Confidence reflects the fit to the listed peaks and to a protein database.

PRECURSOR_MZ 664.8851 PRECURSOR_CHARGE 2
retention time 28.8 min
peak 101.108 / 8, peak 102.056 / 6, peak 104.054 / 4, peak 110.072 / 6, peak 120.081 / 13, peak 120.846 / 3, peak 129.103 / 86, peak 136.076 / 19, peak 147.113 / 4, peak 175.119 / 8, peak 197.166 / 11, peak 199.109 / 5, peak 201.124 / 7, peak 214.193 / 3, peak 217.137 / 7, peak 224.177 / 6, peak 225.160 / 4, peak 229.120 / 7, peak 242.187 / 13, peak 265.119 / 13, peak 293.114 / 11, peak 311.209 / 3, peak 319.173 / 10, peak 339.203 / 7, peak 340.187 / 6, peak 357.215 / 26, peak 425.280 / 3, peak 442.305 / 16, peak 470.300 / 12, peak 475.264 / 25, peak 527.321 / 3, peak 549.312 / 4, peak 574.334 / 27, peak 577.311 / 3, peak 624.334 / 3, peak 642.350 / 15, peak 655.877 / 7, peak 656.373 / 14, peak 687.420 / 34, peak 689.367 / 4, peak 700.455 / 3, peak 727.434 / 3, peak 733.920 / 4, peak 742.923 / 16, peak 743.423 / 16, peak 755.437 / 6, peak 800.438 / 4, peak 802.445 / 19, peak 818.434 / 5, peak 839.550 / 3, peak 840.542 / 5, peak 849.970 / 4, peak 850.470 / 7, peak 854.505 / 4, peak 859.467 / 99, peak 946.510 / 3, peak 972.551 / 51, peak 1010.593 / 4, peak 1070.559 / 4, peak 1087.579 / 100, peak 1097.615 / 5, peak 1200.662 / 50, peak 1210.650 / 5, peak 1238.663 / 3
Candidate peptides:
* KLDIGDIVGVSGR (99%)
Elemental formula: C57H101N17O19
Calculated monoisotopic mass: 1327.7460 Da
Error: +7.3 ppm
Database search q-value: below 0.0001
Precursor neutral mass: 1327.756 Da
Order not fixed by the main ion series: G9-V10
Interpreted peaks:
peak 101.108 / 8 <a1>, peak 102.056 / 6 <none>, peak 104.054 / 4 <none>, peak 110.072 / 6 <none>, peak 120.081 / 13 <none>, peak 120.846 / 3 <none>, peak 129.103 / 86 <none>, peak 136.076 / 19 <none>, peak 147.113 / 4 <none>, peak 175.119 / 8 <y1>, peak 197.166 / 11 <none>, peak 199.109 / 5 <none>, peak 201.124 / 7 <int LD-CO>, peak 214.193 / 3 <a2>, peak 217.137 / 7 <none>, peak 224.177 / 6 <b2-H2O>, peak 225.160 / 4 <b2-NH3>, peak 229.120 / 7 <int LD>, peak 242.187 / 13 <b2>, peak 265.119 / 13 <none>, peak 293.114 / 11 <none>, peak 311.209 / 3 <none>, peak 319.173 / 10 <y3>, peak 339.203 / 7 <b3-H2O>, peak 340.187 / 6 <b3-NH3>, peak 357.215 / 26 <b3>, peak 425.280 / 3 <none>, peak 442.305 / 16 <a4>, peak 470.300 / 12 <b4>, peak 475.264 / 25 <y5>, peak 527.321 / 3 <b5>, peak 549.312 / 4 <b11^2>, peak 574.334 / 27 <y6>, peak 577.311 / 3 <none>, peak 624.334 / 3 <b6-H2O>, peak 642.350 / 15 <b6>, peak 655.877 / 7 <parent-H2O^2>, peak 656.373 / 14 <parent-NH3^2>, peak 687.420 / 34 <y7>, peak 689.367 / 4 <none>, peak 700.455 / 3 <none>, peak 727.434 / 3 <a7>, peak 733.920 / 4 <none>, peak 742.923 / 16 <none>, peak 743.423 / 16 <none>, peak 755.437 / 6 <b7>, peak 800.438 / 4 <none>, peak 802.445 / 19 <y8>, peak 818.434 / 5 <none>, peak 839.550 / 3 <none>, peak 840.542 / 5 <none>, peak 849.970 / 4 <none>, peak 850.470 / 7 <none>, peak 854.505 / 4 <b8>, peak 859.467 / 99 <y9>, peak 946.510 / 3 <none>, peak 972.551 / 51 <y10>, peak 1010.593 / 4 <b10>, peak 1070.559 / 4 <y11-NH3>, peak 1087.579 / 100 <y11>, peak 1097.615 / 5 <b11>, peak 1200.662 / 50 <y12>, peak 1210.650 / 5 <none>, peak 1238.663 / 3 <none>

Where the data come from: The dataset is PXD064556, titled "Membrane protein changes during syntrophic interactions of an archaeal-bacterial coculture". Species listed for the study: Nitratidesulfovibrio vulgaris str. Hildenborough and Methanococcus maripaludis S2. Conditions of this sample: material: whole cells; medium: CCMA medium, anaerobic, 37 °C; time: stationary phase. The digestion used trypsin. The measurements used Orbitrap Exploris 480 as the mass spectrometer and HCD for fragmentation.